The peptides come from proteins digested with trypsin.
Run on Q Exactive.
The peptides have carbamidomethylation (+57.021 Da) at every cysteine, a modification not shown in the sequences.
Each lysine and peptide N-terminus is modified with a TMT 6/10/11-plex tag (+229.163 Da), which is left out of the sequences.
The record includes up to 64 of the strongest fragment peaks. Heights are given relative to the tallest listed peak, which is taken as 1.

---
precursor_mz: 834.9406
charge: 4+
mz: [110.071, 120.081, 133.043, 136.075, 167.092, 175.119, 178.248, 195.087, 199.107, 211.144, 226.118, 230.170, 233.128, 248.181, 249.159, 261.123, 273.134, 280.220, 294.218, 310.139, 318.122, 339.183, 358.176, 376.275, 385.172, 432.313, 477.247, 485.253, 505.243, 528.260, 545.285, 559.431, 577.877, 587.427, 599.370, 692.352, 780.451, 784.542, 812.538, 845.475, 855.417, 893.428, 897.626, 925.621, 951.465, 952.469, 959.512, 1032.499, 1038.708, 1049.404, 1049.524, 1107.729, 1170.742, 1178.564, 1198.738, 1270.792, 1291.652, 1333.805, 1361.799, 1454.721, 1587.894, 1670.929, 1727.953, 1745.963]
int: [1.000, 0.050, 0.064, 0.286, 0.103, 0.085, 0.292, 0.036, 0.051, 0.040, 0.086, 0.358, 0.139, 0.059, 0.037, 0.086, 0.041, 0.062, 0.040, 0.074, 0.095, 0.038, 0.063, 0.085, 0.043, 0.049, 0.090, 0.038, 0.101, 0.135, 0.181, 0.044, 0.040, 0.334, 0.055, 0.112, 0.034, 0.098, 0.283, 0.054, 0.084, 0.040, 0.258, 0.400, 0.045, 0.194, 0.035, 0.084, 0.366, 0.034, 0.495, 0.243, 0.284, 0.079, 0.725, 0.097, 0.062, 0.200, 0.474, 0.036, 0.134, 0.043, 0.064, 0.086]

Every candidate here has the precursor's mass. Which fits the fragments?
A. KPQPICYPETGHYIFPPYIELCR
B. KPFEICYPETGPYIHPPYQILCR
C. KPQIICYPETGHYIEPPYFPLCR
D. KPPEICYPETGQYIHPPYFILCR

C, which is KPQIICYPETGHYIEPPYFPLCR. Ion types: b and y; matched: 4 for A, 3 for B, 18 for C and 3 for D.

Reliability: very high
Peak annotations: 110.071 [H immonium], 120.081 [F immonium], 133.043 [C(cam) immonium], 136.075 [Y immonium], 167.092 [int GH-CO], 175.119 [y1+], 195.087 [int GH], 211.144 [int PL], 226.118 [int PQ], 230.170 [whole tag], 233.128 [int YP-CO], 261.123 [int YP], 294.218 [b1++], 318.122 [y2-NH3+], 358.176 [int PPY], 385.172 [int PETG], 505.243 [int PPYF], 528.260 [y4-NH3+], 545.285 [y4+], 559.431 [a1+], 587.427 [b1+], 692.352 [y5+], 784.542 [a3+], 812.538 [b3+], 855.417 [y6+], 897.626 [a4+], 925.621 [b4+], 952.469 [y7+], 1032.499 [y8-NH3+], 1038.708 [b5+], 1049.524 [y8+], 1170.742 [a6+], 1178.564 [y9+], 1198.738 [b6+], 1291.652 [y10+], 1333.805 [a7+], 1361.799 [b7+], 1454.721 [y11+], 1587.894 [b9+], 1670.929 [b10-H2O+], 1727.953 [b11-H2O+], 1745.963 [b11+]